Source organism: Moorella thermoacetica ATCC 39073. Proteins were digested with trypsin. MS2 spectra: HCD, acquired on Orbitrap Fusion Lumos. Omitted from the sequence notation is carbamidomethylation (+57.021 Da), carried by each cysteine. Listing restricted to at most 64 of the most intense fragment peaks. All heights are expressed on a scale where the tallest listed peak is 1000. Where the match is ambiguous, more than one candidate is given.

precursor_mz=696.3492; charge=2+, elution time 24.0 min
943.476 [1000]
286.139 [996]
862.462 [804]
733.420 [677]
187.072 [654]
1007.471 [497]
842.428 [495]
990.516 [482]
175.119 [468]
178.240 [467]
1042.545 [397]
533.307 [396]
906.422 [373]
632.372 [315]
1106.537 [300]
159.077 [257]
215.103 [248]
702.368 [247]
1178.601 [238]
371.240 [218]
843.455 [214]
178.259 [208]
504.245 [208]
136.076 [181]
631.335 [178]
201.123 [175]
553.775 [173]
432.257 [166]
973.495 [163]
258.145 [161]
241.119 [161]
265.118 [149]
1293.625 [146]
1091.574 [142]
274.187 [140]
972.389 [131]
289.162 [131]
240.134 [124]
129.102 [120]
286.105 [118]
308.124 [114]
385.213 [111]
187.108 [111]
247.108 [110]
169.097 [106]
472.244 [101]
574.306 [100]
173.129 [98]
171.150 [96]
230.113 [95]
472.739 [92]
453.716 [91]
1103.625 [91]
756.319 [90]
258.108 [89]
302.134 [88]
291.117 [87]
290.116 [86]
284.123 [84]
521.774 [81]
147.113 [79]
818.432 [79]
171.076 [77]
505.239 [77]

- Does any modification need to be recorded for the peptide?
  Yes; oxidation on M7.

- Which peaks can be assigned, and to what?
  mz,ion
175.119,y1+
274.187,y2+
574.306,y4+
631.335,y5+
702.368,y6+
906.422,y8+
453.716,y8++
1007.471,y9+
504.245,y9++
1106.537,y10+
553.775,y10++
187.072,b2+
286.139,b3+
385.213,b4+
842.428,y8-CH4SO+
943.476,y9-CH4SO+
472.244,y9-CH4SO++
1042.545,y10-CH4SO+
521.774,y10-CH4SO++
159.077,a2+
258.145,a3+
136.076,imm. Y

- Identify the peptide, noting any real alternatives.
  DAVVTGM(ox)AGHYVR
ID confidence: 0.90
Close rivals: nothing close

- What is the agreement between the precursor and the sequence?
  The m/z should be 696.3404 in theory, so the error is +12.6 ppm.